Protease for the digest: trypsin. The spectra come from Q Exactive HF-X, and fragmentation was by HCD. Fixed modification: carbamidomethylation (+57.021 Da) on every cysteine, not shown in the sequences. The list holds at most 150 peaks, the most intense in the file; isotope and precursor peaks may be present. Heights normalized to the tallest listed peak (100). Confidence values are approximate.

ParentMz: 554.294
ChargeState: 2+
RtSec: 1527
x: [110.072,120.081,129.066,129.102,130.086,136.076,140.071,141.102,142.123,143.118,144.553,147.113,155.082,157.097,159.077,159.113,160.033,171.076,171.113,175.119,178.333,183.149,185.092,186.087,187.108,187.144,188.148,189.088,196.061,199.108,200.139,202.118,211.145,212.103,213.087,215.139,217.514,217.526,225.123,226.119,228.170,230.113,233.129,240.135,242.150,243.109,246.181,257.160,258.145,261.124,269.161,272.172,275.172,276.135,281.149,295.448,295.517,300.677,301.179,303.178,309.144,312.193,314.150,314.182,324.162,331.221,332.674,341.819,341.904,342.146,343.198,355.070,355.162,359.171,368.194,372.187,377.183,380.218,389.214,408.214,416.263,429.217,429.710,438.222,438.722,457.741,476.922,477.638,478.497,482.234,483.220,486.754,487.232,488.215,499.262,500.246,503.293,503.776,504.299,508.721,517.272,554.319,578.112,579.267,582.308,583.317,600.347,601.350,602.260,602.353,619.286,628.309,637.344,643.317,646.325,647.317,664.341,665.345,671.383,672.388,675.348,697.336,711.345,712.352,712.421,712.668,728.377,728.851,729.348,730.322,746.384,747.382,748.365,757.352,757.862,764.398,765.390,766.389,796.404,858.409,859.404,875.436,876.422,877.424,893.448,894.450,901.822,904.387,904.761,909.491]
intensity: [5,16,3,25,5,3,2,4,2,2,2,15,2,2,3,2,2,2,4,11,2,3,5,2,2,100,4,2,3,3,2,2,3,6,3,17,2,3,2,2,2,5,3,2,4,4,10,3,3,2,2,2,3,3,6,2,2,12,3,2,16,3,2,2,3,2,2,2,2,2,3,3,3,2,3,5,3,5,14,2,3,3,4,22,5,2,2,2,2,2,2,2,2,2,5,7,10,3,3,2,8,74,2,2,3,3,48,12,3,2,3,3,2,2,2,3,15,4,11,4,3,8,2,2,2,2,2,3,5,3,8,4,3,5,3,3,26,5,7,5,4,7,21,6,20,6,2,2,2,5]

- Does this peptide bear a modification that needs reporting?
  Nope.

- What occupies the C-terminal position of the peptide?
  Lysine, i.e. K.

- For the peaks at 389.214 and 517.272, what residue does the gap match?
  Delta = 128.058; match: glutamine (Q) (residue mass 128.059).

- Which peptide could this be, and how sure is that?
  TLQTFQNQK
Estimated probability: 99%
Also possible: none in contention

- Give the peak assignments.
  187.144 (a2) | 765.390 (y6) | 129.102 (y1-H2O) | 438.222 (y7-H2O^2) | 876.422 (y7-NH3) | 893.448 (y7) | 215.139 (b2) | 120.081 (immonium F) | 664.341 (y5) | 147.113 (y1) | 389.214 (y3) | 517.272 (y4) | 500.246 (y4-NH3) | 875.436 (y7-H2O) | 894.450 (y7 M+1) | 877.424 (y7-NH3 M+1) | 212.103 (QT-H2O internal) | 766.389 (y6 M+1) | 372.187 (y3-NH3) | 130.086 (y1-NH3) | 438.722 (y7-H2O^2 M+1) | 230.113 (QT internal) | 499.262 (y4-H2O) | 243.109 (QN internal) | 188.148 (a2 M+1) | 242.150 (LQ internal) | 665.345 (y5 M+1) | 276.135 (FQ internal) | 343.198 (b3) | 377.183 (QTF internal) | 275.172 (y2) | 748.365 (y6-NH3) | 258.145 (y2-NH3) | 647.317 (y5-NH3) | 324.162 (y5-NH3^2) | 257.160 (y2-H2O) | 359.171 (QTF-H2O internal) | 332.674 (y5^2) | 202.118 (QT-CO internal)

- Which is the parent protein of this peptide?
  G protein beta subunit-like protein (A0A0F7SN39), residues 196 to 204.

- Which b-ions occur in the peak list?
  b2 and b3.

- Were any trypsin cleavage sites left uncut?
  Missed cleavages: none.